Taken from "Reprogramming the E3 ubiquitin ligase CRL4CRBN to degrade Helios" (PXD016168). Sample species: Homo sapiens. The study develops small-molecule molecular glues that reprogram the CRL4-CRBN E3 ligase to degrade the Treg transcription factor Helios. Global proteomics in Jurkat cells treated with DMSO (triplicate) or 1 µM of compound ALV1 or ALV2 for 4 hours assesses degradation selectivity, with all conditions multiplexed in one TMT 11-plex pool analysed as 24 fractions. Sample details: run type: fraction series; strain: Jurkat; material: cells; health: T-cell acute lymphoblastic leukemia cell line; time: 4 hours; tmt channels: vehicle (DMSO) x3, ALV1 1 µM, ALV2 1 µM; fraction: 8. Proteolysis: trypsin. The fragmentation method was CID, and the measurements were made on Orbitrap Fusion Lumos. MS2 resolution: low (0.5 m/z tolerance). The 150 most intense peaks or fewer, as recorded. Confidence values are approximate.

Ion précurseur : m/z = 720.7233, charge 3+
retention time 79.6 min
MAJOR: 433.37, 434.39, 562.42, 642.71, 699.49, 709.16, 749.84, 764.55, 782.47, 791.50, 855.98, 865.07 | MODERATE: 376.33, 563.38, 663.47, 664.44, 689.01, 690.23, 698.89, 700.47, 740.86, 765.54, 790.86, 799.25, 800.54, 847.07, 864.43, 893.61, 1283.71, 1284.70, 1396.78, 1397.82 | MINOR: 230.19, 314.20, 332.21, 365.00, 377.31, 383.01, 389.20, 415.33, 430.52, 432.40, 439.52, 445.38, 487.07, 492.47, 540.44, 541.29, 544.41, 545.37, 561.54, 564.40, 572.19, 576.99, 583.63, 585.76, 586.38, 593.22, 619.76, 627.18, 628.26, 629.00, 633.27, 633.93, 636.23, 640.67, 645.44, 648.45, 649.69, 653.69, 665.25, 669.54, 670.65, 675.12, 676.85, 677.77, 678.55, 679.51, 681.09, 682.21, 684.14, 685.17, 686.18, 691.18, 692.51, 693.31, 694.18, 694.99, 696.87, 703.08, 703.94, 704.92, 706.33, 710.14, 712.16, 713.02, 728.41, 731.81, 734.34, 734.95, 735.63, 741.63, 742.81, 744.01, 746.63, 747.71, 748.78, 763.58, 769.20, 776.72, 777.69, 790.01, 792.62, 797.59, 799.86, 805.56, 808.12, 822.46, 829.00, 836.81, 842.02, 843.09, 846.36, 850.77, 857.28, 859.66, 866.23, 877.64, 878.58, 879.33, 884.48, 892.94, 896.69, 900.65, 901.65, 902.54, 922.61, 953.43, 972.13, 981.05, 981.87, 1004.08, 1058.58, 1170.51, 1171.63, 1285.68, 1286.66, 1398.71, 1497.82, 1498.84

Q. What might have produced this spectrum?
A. TVVSGSC[Carbamidomethyl]AAHSLLITTEGK[TMT6plex]
Match probability: 0.99

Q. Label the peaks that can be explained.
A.
- 332.21: y4++
- 376.33: y1
- 377.31: y1 iso1
- 383.01: y5++
- 433.37: y2
- 434.39: y2 iso1
- 439.52: y6++
- 562.42: y3
- 563.38: y3 iso1
- 642.71: b13++
- 663.47: y4
- 698.89: b14++
- 740.86: b15-H2O++ or b15-NH3++
- 749.84: b15++
- 764.55: y5
- 765.54: y5 iso1
- 790.86: b16-H2O++
- 799.86: b16++
- 864.43: b17++
- 877.64: y6
- 878.58: y6 iso1
- 892.94: b18++
- 1170.51: b12
- 1283.71: b13
- 1396.78: b14

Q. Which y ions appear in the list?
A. y1, y2, y3, y4, y5 and y6.

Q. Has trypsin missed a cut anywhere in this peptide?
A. No, none.

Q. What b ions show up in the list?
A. b12, b13, b14, b15, b16, b17 and b18.